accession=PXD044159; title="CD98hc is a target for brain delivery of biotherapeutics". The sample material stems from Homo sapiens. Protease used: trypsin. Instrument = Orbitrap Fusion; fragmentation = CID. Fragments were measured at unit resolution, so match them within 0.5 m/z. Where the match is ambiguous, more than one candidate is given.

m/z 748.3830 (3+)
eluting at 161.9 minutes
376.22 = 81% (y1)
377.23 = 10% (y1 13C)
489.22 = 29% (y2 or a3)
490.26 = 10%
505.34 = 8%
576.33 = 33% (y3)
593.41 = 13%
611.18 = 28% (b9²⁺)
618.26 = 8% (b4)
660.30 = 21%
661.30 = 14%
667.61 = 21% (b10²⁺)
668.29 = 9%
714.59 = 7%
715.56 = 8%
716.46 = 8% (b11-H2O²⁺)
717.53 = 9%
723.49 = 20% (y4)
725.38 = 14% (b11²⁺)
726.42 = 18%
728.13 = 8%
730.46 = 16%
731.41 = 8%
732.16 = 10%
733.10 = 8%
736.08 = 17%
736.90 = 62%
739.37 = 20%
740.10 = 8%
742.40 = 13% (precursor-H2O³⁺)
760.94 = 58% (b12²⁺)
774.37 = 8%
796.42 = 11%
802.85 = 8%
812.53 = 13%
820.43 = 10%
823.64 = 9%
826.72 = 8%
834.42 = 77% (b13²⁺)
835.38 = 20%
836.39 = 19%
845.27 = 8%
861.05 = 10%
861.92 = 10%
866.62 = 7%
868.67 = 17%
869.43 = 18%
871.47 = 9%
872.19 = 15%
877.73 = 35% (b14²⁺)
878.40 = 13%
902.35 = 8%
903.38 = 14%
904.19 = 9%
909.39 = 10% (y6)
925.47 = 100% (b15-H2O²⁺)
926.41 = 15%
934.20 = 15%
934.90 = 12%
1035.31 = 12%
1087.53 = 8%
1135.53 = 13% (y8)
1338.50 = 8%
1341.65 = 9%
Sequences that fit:
#1 [TMT6plex]-GDDTSC[Carbamidomethyl]ENLLDAFSIK[TMT6plex] (confidence 90%)
Molecular formula: C90[13C]8H157N21[15N]2O34S | Calculated monoisotopic mass: 2242.1193 Da | Precursor mass error: +3.5 ppm | From protein: Nesprin-2 (SYNE2, Q8WXH0) | Protein positions: 1394-1409 | Observed mass: 2242.127 Da | Residues the ladder does not order: G1-T4, S5-N8